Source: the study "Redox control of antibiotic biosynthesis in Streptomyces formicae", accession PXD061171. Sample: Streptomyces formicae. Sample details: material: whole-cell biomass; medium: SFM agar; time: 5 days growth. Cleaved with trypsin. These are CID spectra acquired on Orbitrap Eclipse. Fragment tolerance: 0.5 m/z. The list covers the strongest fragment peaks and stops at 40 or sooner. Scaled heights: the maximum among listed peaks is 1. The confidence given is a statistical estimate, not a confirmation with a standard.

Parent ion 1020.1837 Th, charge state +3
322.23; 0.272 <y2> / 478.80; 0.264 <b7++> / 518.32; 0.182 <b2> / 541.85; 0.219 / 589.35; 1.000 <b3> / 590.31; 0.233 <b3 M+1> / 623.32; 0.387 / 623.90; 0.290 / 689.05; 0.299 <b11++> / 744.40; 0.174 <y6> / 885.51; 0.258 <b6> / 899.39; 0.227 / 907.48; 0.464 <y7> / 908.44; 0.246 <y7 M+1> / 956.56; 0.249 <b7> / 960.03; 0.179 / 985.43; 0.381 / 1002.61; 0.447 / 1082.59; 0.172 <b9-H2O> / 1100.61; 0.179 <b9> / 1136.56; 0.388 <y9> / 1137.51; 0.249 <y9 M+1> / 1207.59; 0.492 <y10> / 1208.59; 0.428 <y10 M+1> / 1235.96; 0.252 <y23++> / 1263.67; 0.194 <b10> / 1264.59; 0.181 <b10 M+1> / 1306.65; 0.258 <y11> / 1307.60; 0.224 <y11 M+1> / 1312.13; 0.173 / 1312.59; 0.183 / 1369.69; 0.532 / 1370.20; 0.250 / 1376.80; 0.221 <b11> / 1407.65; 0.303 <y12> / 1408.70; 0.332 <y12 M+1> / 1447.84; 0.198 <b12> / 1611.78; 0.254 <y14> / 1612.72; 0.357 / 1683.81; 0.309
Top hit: [TMTpro]-NVAPAQAGSYIAGFTVANDYGLHDFR (99%)
Precursor mass error: +0.8 ppm; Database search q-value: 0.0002; Organism: Streptomyces formicae; Measured neutral mass: 3057.529 Da